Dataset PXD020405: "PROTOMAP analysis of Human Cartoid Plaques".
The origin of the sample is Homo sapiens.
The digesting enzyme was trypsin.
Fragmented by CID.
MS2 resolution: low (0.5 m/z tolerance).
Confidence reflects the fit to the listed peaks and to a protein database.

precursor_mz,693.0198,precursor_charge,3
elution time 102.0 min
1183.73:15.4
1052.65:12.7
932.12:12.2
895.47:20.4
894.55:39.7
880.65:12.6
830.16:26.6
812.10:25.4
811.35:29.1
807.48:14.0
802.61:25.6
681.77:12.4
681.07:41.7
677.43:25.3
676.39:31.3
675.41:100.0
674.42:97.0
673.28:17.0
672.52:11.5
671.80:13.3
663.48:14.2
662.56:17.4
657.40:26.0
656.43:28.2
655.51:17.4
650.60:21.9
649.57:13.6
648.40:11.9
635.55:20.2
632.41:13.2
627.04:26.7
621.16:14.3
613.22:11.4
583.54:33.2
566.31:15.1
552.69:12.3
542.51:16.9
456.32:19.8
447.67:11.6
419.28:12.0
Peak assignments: y4 at 419.28; b4 at 456.32; y5 at 566.31; b11-H2O++ at 583.54; b12-H2O++ at 627.04; y15-H2O++ at 802.61; y7 at 807.48; y15++ at 811.35; b15++ at 830.16; y8 at 894.55; y8 M+1 at 895.47; y17++ at 932.12; b11 at 1183.73
Match: LTLQPVDN(+0.98)STISLQM(+15.99)GTNK
Chance of being right: 75%
Competing matches: none